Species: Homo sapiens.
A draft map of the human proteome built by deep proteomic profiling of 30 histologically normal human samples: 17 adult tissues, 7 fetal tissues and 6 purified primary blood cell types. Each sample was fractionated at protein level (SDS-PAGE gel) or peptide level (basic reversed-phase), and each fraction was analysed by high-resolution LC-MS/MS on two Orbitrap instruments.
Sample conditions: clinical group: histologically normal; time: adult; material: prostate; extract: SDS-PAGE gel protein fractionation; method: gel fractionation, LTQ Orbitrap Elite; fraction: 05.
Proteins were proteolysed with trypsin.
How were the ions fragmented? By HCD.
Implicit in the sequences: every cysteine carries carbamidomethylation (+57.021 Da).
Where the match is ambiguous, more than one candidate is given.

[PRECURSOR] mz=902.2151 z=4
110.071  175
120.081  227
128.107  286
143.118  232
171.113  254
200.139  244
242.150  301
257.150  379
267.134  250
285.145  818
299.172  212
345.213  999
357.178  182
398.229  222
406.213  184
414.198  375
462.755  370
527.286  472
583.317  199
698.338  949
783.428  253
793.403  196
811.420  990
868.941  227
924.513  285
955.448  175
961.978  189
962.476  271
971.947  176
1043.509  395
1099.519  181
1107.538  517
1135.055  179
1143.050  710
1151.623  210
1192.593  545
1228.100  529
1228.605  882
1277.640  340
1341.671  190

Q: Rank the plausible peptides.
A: [+42.0106]-LEIGQDLIQVAVAQYADTVRPEFYFNTHPTK
Conf.: 99%
Lower-ranked matches: none

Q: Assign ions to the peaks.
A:
m/z 110.071: imm H
m/z 120.081: imm F
m/z 128.107: a1
m/z 143.118: IG-CO internal
m/z 171.113: IG internal
m/z 242.150: IQ internal
m/z 257.150: a2
m/z 267.134: b2-H2O
m/z 285.145: b2
m/z 299.172: IGQ internal
m/z 345.213: y3
m/z 357.178: QDL internal
m/z 398.229: b3
m/z 414.198: IGQD internal
m/z 583.317: b5
m/z 698.338: b6
m/z 783.428: a7
m/z 793.403: b7-H2O
m/z 811.420: b7
m/z 868.941: y14++
m/z 924.513: b8
m/z 961.978: y16++
m/z 962.476: y16++ M+1
m/z 1043.509: y17++
m/z 1107.538: y18++
m/z 1143.050: y19++
m/z 1151.623: b10
m/z 1192.593: y20++
m/z 1228.100: y21++
m/z 1228.605: y21++ M+1
m/z 1277.640: y22++
m/z 1341.671: y23++

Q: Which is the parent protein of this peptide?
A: Collagen alpha-3(VI) chain (COL6A3, P12111), residues 475 to 505.

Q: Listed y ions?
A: y3, y14, y16, y17, y18, y19, y20, y21, y22 and y23.

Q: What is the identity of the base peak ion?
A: The annotation at m/z 345.213 is y3, which stands for the last 3 residues (PTK), charge 1+.